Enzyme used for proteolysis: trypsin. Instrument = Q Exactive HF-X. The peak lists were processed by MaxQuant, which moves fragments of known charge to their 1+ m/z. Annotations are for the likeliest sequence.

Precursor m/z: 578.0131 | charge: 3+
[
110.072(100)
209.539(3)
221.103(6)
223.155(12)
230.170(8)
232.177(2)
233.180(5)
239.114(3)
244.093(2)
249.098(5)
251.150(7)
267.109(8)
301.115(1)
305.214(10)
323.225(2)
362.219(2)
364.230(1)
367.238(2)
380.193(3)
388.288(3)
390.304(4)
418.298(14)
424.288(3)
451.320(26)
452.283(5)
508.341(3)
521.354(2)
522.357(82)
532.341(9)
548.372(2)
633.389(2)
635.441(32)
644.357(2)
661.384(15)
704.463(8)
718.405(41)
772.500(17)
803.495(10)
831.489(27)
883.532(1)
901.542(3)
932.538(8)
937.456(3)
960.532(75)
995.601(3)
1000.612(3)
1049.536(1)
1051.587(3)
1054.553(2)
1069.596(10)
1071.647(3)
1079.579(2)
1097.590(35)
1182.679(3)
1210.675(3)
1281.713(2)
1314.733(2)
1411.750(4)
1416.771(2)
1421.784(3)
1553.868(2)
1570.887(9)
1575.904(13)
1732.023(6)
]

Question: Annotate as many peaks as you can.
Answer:
mz,ion
451.320,y1
522.357,y2
635.441,y3
772.500,y4
901.542,y5
1071.647,y7
1314.733,y9
418.298,b1
532.341,b2
661.384,b3
718.405,b4
831.489,b5
960.532,b6
1097.590,b7
1210.675,b8
1281.713,b9
883.532,y5-H2O
1182.679,y8-H2O
644.357,b3-NH3
1079.579,b7-H2O
390.304,a1
633.389,a3
803.495,a5
932.538,a6
1069.596,a7
1732.023,p
223.155,internal HI-CO
239.114,internal EH-CO
244.093,internal NE
249.098,internal EH-H2O
251.150,internal HI
267.109,internal EH
301.115,internal NEG
380.193,internal LEH
110.072,H immonium
305.214,cleaved tag

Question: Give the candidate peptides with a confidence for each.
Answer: [TMTpro]-INEGLEHIAK[TMTpro] (0.99)

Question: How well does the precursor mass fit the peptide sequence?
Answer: Calculated m/z: 578.0131; error: -0.1 ppm.

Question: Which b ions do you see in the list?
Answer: b1, b2, b3, b4, b5, b6, b7, b8 and b9.

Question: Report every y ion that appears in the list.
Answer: y1, y2, y3, y4, y5, y7 and y9.

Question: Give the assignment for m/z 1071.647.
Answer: At m/z 1071.647 the ion is y7, which denotes the last 7 residues (GLEHIAK), charge 1+.